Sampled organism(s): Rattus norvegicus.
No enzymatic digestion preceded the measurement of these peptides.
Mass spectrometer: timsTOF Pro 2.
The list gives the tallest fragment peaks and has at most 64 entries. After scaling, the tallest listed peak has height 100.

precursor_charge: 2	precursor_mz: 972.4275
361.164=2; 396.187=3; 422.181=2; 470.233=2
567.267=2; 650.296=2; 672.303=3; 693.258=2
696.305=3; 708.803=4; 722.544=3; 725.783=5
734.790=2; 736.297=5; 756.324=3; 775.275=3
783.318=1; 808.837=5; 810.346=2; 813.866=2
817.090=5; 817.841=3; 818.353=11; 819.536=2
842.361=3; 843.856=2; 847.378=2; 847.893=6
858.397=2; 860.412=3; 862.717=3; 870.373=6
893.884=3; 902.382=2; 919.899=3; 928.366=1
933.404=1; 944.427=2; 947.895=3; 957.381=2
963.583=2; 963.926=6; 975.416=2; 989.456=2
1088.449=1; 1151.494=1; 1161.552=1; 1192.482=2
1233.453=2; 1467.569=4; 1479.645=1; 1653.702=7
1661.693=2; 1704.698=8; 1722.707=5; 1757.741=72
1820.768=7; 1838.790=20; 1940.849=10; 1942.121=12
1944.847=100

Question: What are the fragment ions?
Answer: 361.164 (y4-H2O) | 567.267 (y6) | 672.303 (int PGQKNM[Oxidation]) | 696.305 (y7) | 783.318 (y8) | 817.841 (b16-H2O²⁺) | 818.353 (b16-NH3²⁺) | 858.397 (b8) | 870.373 (y9) | 919.899 (b18²⁺) | 957.381 (y10) | 963.926 (precursor-NH3²⁺) | 1161.552 (b11) | 1233.453 (y12) | 1722.707 (b17-NH3) | 1757.741 (y17) | 1820.768 (b18-H2O) | 1838.790 (b18)

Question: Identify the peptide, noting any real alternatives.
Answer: SVPGQKNM[Oxidation]ESSSETSSSVS
Posterior probability: 99%

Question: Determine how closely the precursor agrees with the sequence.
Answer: Expected m/z 972.4286; deviation -1.1 ppm.

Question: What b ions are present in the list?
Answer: b8, b11 and b18.